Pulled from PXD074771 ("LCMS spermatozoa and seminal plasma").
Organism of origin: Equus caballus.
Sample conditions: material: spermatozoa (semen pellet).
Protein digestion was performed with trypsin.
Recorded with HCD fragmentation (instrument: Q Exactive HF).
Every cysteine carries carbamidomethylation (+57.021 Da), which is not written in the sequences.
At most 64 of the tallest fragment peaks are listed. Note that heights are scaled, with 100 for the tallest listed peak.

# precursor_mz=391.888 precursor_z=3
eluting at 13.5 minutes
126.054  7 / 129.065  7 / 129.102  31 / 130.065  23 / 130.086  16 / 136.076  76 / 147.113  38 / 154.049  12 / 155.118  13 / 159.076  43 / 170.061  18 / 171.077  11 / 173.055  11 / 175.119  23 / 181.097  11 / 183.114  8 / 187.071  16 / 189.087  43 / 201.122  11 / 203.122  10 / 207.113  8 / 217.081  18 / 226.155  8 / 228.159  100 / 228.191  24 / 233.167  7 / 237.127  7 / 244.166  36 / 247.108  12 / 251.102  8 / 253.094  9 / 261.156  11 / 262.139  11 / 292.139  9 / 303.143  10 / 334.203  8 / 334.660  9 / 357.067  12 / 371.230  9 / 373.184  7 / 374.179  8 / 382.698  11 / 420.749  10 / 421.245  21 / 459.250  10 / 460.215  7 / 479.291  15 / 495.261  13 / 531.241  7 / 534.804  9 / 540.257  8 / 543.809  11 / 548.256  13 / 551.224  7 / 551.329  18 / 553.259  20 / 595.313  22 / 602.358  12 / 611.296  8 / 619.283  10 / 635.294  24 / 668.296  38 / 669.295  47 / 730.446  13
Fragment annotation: 147.113 y(1) +K | 261.156 y(2) +N | 602.358 y(5) +EIV | 730.446 y(6) +K | 479.291 y(8)²⁺ +VQ | 543.809 y(9)²⁺ +E | 217.081 b(2) +SE | 129.102 y(1)-H2O | 130.086 y(1)-NH3 | 420.749 y(7)-H2O²⁺ | 421.245 y(7)-NH3²⁺ | 534.804 y(9)-H2O²⁺ | 189.087 a(2)
Shortlist:
- SEVQKEIVNK: high
Modified residues: none; Formula: C50H88N14O18; Matched intensity: 22%; Bond coverage: 6 of 9; Order taken from the database: V3-Q4, E6-V8